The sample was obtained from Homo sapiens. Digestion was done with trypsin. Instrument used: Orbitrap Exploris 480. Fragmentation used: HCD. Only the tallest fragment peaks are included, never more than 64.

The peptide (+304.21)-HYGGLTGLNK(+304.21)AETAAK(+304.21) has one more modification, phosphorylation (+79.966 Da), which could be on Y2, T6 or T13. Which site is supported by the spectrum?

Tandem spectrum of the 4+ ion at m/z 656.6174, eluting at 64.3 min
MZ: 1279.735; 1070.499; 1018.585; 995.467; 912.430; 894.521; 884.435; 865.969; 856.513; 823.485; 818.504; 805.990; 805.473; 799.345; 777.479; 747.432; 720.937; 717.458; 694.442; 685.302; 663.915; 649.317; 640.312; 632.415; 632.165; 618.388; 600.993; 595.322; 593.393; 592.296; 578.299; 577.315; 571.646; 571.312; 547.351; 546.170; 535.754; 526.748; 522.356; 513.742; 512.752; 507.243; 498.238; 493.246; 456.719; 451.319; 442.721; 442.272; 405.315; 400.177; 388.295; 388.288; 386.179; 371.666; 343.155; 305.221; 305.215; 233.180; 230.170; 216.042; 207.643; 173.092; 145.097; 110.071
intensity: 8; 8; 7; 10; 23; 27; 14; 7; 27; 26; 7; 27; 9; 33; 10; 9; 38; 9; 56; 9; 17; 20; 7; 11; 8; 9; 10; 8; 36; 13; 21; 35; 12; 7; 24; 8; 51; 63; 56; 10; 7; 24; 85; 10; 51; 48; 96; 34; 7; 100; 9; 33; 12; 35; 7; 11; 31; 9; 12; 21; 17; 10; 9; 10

Compatible with b3^2 at 371.666, b4^2 at 400.177 and b5^2 at 456.719: Y2. Not compatible: T6. Putting the modification on Y2 matches b4^2 at 400.177, b5^2 at 456.719 and y4 at 694.442; putting it on T13 does not. The modified residue is Y2: (+304.21)-HY(+79.97)GGLTGLNK(+304.21)AETAAK(+304.21).

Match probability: 99%
Marked peaks: 110.071 [imm. H]; 145.097 [int(TA-CO)]; 173.092 [int(TA)]; 216.042 [imm. Y(ph)]; 305.215 [whole tag]; 343.155 [b2^2]; 371.666 [b3^2]; 400.177 [b4^2]; 442.272 [b1]; 451.319 [y1]; 456.719 [b5^2]; 498.238 [b6-H2O^2]; 507.243 [b6^2]; 522.356 [y2]; 526.748 [b7-H2O^2]; 535.754 [b7^2]; 547.351 [int(NK(+304.21))]; 577.315 [b10^3]; 592.296 [b8^2]; 593.393 [y3]; 600.993 [b11^3]; 618.388 [int(NK(+304.21)A)]; 640.312 [b9-H2O^2]; 649.317 [b9^2]; 663.915 [y7^2]; 685.302 [b2]; 694.442 [y4]; 717.458 [int(GLNK(+304.21))]; 720.937 [y8^2]; 747.432 [int(NK(+304.21)AE)]; 777.479 [y9^2]; 799.345 [b4]; 805.473 [y5-H2O]; 805.990 [y10^2]; 823.485 [y5]; 856.513 [y11^2]; 884.435 [a5]; 894.521 [y6]; 912.430 [b5]; 995.467 [b6-H2O]; 1070.499 [b7]